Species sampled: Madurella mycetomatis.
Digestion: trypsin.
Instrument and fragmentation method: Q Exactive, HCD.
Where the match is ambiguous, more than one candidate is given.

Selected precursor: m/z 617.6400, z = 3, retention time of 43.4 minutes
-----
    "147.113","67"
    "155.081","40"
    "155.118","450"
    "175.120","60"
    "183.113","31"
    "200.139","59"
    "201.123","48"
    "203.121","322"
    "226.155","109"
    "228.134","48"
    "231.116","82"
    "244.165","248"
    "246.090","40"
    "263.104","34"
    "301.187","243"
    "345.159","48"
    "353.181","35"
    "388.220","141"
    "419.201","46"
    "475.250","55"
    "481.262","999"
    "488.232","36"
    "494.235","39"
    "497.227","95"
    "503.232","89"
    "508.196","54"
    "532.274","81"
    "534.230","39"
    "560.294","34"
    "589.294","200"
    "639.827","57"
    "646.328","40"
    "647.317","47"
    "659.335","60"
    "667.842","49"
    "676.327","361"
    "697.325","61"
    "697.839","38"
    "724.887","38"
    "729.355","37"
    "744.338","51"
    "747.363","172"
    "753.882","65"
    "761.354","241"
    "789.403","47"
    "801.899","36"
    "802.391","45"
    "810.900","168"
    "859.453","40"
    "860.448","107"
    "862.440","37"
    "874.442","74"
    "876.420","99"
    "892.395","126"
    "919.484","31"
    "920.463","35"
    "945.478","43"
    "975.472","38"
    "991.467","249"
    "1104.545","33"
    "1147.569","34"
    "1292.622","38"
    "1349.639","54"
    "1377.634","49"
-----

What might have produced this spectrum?
1. VMNLDRFDLASGGSSGPK	99%

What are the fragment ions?
147.11 = y1 | 155.08 = GP internal | 200.14 = NL-CO internal | 203.12 = a2 | 226.16 = y2-H2O | 228.13 = NL internal | 231.12 = b2 | 244.17 = y2 | 246.09 = MN internal | 263.10 = FD internal | 301.19 = y3 | 345.16 = b3 | 388.22 = y4 | 419.20 = DRF internal | 475.25 = y5 | 532.27 = y6 | 534.23 = DRFD internal | 589.29 = y7 | 639.83 = y13^2 | 676.33 = y8 | 729.36 = y9-H2O | 747.36 = y9 | 753.88 = y15^2 | 801.90 = y16-H2O^2 | 802.39 = y16-NH3^2 | 810.90 = y16^2 | 860.45 = y10 | 876.42 = y17^2 | 975.47 = y11 | 991.47 = b8 | 1104.55 = b9